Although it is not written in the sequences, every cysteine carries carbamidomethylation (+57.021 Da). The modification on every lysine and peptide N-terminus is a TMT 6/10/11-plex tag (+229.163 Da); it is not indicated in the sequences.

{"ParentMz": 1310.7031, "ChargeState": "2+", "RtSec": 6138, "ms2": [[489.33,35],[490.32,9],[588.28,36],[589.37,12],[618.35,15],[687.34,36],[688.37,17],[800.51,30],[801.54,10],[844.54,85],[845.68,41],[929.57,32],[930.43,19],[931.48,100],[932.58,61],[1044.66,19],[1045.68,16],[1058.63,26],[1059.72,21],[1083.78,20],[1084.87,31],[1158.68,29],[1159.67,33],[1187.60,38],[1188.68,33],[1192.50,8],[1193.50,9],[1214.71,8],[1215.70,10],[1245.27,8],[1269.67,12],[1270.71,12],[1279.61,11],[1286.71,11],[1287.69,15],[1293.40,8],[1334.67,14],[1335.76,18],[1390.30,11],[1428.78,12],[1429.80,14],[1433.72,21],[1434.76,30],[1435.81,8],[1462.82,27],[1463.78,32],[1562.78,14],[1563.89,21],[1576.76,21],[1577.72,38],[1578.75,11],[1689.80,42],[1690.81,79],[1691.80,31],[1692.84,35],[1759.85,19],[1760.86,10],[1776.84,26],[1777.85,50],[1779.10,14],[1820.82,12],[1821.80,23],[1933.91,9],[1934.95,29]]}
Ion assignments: 931.48 (y6), 844.54 (y5), 932.58 (y6 iso1), 1689.80 (b12), 845.68 (y5 iso1), 1187.60 (b8), 687.34 (b4), 588.28 (b3), 1692.84 (y12 iso1), 489.33 (y2), 1188.68 (b8 iso1), 929.57 (b6), 1691.80 (y12), 800.51 (b5), 1158.68 (y8), 1462.82 (b10), 1776.84 (b13), 1058.63 (b7), 1059.72 (b7 iso1), 1576.76 (b11), 1433.72 (y10), 1759.85 (b13-NH3), 930.43 (b6 iso1), 1044.66 (y7), 688.37 (b4 iso1), 1045.68 (y7 iso1), 618.35 (y3), 1562.78 (y11), 1334.67 (b9), 589.37 (b3 iso1), 1820.82 (y13), 1269.67 (y9-NH3), 1270.71 (y9-NH3 iso1), 1286.71 (y9), 801.54 (b5 iso1), 1760.86 (b13-NH3 iso1), 490.32 (y2 iso1), 1933.91 (y14)
Putative IDs:
- QMVVLEEEFQNISPEELK, 99%
Monoisotopic mass: 2619.3872 Da | Mass error: +1.7 ppm | Matched intensity: 65% | Precursor neutral mass: 2619.392 Da | Stretches of unproven order: Q1-V3, P14-E15, L17-K18

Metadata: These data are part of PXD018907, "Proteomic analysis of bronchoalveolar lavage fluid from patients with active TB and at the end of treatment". The specimen is from Homo sapiens. Recorded for this sample: material: bronchoalveolar lavage fluid supernatant; mixed groups: active TB pretreatment and end of treatment in one TMT set; extract: albumin and IgG depleted, C18 StageTip fractionated peptides; fraction: fraction 3. The peptides result from digestion with trypsin. How were the spectra acquired? On Orbitrap Fusion Lumos, using CID. The fragment scans are low resolution (about ±0.5 m/z).